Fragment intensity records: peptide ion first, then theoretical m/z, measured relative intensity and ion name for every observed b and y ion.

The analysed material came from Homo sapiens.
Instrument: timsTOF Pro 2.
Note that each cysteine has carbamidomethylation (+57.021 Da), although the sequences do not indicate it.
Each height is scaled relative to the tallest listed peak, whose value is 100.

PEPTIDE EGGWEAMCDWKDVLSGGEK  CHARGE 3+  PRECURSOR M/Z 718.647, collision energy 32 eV
1118.584=27% y10
1036.350=26% b9
984.435=34% y17 2+
955.924=54% y16 2+
862.885=59% y15 2+
804.410=62% y8
798.363=100% y14 2+
762.845=56% y13 2+
761.292=43% b7
697.324=46% y12 2+
689.383=13% y7
617.309=68% y11 2+
590.314=44% y6
559.796=56% y10 2+
559.215=23% b5

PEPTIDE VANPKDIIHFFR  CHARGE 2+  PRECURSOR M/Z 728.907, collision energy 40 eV
1286.700=39% y10
1282.694=36% b11
1172.657=37% y9
1075.605=100% y8
988.557=53% b9
947.510=86% y7
851.499=22% b8
832.483=57% y6
719.399=81% y5
625.330=56% b6
606.315=99% y4
469.256=65% y3

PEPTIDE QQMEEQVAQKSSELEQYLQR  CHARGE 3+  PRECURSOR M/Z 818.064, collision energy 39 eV
1252.617=62% y10
1165.585=35% y9
1098.534=94% y18 2+
1078.553=63% y8
1072.473=68% b9
1033.013=9% y17 2+
968.492=54% y16 2+
949.510=40% y7
937.433=88% b16 2+
873.404=54% b15 2+
873.377=68% b7
839.942=56% y14 2+
836.426=65% y6
790.407=93% y13 2+
774.309=29% b6
754.889=100% y12 2+
707.383=72% y5
690.859=73% y11 2+
687.820=74% b12 2+
646.250=77% b5
644.304=48% b11 2+
626.812=70% y10 2+
579.325=90% y4
418.717=9% y6 2+
416.262=54% y3
354.195=62% y5 2+